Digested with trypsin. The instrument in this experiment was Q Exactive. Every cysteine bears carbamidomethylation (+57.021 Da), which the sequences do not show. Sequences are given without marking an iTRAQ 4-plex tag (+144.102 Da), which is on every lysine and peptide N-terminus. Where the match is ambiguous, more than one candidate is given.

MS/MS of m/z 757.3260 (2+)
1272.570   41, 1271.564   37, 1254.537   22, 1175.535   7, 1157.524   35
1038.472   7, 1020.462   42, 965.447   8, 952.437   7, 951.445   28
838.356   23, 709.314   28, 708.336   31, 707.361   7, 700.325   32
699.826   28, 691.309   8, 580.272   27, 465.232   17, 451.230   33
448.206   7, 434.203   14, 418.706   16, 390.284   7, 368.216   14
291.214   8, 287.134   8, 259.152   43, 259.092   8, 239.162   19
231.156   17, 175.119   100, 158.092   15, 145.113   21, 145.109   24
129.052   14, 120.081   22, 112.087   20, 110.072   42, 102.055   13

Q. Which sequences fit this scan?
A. NHS(ph)LEEEFER (prob. 99%)

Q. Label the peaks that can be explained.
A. imm E at 102.055, imm H at 110.072, imm R-NH3 at 112.087, imm F at 120.081, intact tag at 145.109, y1-NH3 at 158.092, y1 at 175.119, a1 at 231.156, int(EE) at 259.092, b1 at 259.152, y2-NH3 at 287.134, a2 at 368.216, b6-H3PO4^2+ at 418.706, y3-NH3 at 434.203, y3 at 451.230, b3-H3PO4 at 465.232, y4 at 580.272, y5-H2O at 691.309, b5-H3PO4 at 707.361, parent-H3PO4^2+ at 708.336, y5 at 709.314, y6 at 838.356, y7 at 951.445, b7-H3PO4 at 965.447, y8-H3PO4 at 1020.462, y9-H3PO4 at 1157.524

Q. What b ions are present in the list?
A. b1.

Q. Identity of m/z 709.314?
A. Ion y5 is the peak at m/z 709.314: the last 5 residues (EEFER), charge 1+.

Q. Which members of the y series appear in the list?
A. y1, y3, y4, y5, y6 and y7.